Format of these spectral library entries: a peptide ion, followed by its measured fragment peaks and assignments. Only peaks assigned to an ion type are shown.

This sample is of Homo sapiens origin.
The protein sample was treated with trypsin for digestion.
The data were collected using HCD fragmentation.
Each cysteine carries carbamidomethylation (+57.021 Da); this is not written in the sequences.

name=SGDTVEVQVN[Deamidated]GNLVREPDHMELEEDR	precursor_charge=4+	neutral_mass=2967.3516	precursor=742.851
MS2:
101.072	275 imm Q
110.072	292 imm H
145.062	318 b2
173.129	430 internal TV-CO
175.120	549 y1
183.114	328 internal TV-H2O
200.140	264 internal VQ-CO
201.125	742 internal TV
211.109	294 internal VE-H2O
217.083	226 internal DT
228.136	495 internal VQ
229.119	285 internal VE
260.089	402 b3
290.147	260 y2
330.168	110 internal TVE
339.168	331 internal EVQ-H2O
343.127	569 b4-H2O
357.180	252 internal EVQ
361.137	526 b4
432.213	168 a5
442.195	430 b5-H2O
460.208	195 b5
529.735	164 y8^2
571.238	152 b6-H2O
589.250	142 b6
635.774	121 y10^2
646.972	199 y16^3
661.318	188 y5
685.316	348 y17^3
718.339	300 y18^3
761.023	187 y19^3
778.348	126 y12^2
790.364	277 y6
794.052	170 y20^3
794.384	316 y20^3 iso1
837.060	176 y21^3
921.404	184 y7
969.957	398 y16^2
1018.961	139 y17-NH3^2
1027.474	1000 y17^2
1058.457	196 y8
1068.487	130 y18-NH3^2
1077.008	595 y18^2
1132.514	137 y19-NH3^2
1141.035	137 y19^2
Confidence: very strong

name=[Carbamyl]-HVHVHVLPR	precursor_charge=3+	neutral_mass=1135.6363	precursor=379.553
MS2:
153.077	162 a1
158.093	86 y1-NH3
175.119	521 y1
181.072	122 b1
209.140	491 internal VH-CO
237.135	601 internal VH
255.145	379 y2-NH3
272.172	479 y2
280.141	95 b2
311.196	367 y5^2
336.204	142 internal VHV
350.219	50 internal HVL
360.730	55 y6^2
368.229	71 y3-NH3
373.878	96 parent-NH3^3
374.193	118 internal HVH
385.256	634 y3
417.200	86 b3
429.259	150 y7^2
473.263	128 internal VHVH
478.793	57 y8^2
484.325	1000 y4
621.384	558 y5
720.453	234 y6
Confidence: very strong